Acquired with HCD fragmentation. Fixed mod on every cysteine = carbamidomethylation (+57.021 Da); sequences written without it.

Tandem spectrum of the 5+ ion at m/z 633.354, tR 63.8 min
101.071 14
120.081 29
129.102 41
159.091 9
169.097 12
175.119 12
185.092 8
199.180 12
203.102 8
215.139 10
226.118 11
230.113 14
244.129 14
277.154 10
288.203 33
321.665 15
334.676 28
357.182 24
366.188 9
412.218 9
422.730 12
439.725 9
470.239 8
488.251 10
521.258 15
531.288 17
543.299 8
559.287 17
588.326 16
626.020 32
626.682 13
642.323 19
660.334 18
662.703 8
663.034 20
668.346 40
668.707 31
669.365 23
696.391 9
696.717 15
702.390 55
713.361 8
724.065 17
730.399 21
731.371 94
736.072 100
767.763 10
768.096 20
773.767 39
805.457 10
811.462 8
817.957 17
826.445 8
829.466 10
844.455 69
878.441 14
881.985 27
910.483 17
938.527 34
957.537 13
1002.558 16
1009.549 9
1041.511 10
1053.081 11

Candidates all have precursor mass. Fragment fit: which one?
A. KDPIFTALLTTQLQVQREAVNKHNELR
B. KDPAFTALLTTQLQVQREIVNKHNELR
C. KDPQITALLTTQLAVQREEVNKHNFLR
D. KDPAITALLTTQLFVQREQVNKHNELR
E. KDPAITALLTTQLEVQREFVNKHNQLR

B, namely KDPAFTALLTTQLQVQREIVNKHNELR. b and y ions with a match: 9 for A, 28 for B, 3 for C, 9 for D and 4 for E.

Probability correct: 99%
What each peak is: 101.071 = imm. Q; 120.081 = imm. F; 169.097 = internal-PA; 175.119 = y1+; 185.092 = internal-TT-H2O; 203.102 = internal-TT; 215.139 = internal-LT; 226.118 = b2-H2O+; 230.113 = internal-TQ; 244.129 = b2+; 288.203 = y2+; 321.665 = b6-H2O++; 334.676 = y5++; 357.182 = b7-H2O++; 366.188 = b7++; 412.218 = b4+; 422.730 = b8++; 488.251 = internal-PAFTA; 531.288 = y4+; 559.287 = b5+; 588.326 = y14+++; 626.020 = y15+++; 642.323 = b6-H2O+; 660.334 = b6+; 668.346 = y5+; 668.707 = y16+++; 702.390 = y17+++; 713.361 = b7-H2O+; 731.371 = b7+; 736.072 = y18+++; 773.767 = y19+++; 805.457 = b15-H2O++; 811.462 = y20+++; 817.957 = y13++; 826.445 = b8-H2O+; 844.455 = b8+; 881.985 = y14++; 910.483 = y7+; 938.527 = y15++; 957.537 = b9+; 1002.558 = y16++; 1009.549 = y8+; 1053.081 = y17++